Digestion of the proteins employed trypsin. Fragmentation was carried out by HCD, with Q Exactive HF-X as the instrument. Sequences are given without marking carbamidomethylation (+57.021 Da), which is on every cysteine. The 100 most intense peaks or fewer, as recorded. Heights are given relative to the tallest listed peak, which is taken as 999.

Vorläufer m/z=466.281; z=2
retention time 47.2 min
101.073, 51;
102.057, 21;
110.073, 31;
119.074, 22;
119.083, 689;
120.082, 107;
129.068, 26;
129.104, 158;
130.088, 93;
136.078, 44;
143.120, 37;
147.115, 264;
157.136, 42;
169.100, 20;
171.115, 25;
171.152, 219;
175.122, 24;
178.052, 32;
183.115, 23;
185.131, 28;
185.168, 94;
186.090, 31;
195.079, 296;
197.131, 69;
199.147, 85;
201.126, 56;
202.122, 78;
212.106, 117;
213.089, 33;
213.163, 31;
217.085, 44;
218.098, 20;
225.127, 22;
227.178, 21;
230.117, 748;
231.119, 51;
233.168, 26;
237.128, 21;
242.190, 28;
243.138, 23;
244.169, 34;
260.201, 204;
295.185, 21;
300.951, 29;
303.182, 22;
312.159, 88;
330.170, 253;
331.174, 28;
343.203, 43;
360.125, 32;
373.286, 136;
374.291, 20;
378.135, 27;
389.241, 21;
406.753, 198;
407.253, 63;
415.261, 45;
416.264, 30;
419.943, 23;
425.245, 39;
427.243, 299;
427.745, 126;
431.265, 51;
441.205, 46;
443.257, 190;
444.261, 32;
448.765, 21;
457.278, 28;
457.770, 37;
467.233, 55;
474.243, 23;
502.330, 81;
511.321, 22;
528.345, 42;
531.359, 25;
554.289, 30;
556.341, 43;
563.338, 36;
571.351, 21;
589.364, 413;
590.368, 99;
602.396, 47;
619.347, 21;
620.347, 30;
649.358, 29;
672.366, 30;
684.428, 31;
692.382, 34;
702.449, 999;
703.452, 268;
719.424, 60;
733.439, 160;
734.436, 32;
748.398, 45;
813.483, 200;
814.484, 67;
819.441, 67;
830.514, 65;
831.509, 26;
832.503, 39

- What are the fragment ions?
  - 147.115: y1
- 260.201: y2
- 373.286: y3
- 502.330: y4
- 589.364: y5
- 295.185: y5²⁺
- 702.449: y6
- 830.514: y7
- 230.117: b2
- 343.203: b3
- 672.366: b6
- 129.104: y1-H2O
- 130.088: y1-NH3
- 242.190: y2-H2O
- 571.351: y5-H2O
- 813.483: y7-NH3
- 406.753: y7-H2O²⁺
- 212.106: b2-H2O
- 213.089: b2-NH3
- 202.122: a2
- 457.278: prec-H2O²⁺
- 457.770: prec-NH3²⁺
- 183.115: internal LS-H2O
- 201.126: internal LS
- 217.085: internal SE
- 225.127: internal EL-H2O
- 227.178: internal LL
- 243.138: internal EL
- 312.159: internal LSE-H2O
- 330.170: internal LSE
- 443.257: internal LSEL
- 101.073: imm(Q)
- 102.057: imm(E)
- 231.119: b2 M+1
- 331.174: internal LSE M+1
- 374.291: y3 M+1
- 407.253: y7-H2O²⁺ M+1
- 444.261: internal LSEL M+1
- 590.368: y5 M+1
- 703.452: y6 M+1
- 814.484: y7-NH3 M+1

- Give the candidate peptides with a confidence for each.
  TQLSELLK
Probability: 90%

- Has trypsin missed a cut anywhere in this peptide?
  No.

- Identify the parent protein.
  Glutathione biosynthesis bifunctional protein GshAB (gshAB, A0AAW8R9R6, Carnobacterium divergens), residues 2 to 9.

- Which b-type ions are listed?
  b2, b3 and b6.